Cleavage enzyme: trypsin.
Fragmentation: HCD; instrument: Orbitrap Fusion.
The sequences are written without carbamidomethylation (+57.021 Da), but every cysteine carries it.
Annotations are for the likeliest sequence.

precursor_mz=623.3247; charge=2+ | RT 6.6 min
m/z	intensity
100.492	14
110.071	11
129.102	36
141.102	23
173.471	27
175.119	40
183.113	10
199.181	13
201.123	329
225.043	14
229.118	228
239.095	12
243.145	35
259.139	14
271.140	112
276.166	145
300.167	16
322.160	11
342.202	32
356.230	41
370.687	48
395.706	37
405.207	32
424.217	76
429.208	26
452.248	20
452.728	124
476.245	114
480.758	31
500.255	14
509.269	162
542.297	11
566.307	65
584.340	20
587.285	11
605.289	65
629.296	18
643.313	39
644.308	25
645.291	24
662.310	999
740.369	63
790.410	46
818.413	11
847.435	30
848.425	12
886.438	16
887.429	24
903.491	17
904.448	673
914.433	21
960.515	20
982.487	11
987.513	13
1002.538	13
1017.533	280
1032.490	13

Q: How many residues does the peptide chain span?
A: 10 amino acid residues.

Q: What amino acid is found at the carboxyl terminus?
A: Arginine (R)

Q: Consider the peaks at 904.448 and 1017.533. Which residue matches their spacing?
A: Difference 113.085, in line with leucine or isoleucine (L/I) (residue mass 113.084).

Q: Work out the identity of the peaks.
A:
y1: 175.119
a2: 201.123
b2: 229.118
y2-NH3: 259.139
y2: 276.166
int K[GG]G: 300.167
b3: 342.202
int IK[GG]: 356.230
y3: 405.207
int K[GG]GE: 429.208
y7++: 452.728
y4: 476.245
y8++: 509.269
b4: 584.340
y5: 605.289
y6: 662.310
y7-H2O: 886.438
y7-NH3: 887.429
y7: 904.448
y8: 1017.533

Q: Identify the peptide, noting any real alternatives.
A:
1) DIIK[GG]GEAETR | confident

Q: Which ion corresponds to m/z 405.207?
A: That's y3 at m/z 405.207, in other words the last 3 residues (ETR), charge 1+.

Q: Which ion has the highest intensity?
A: It is y6 at m/z 662.310: the last 6 residues (GEAETR), charge 1+.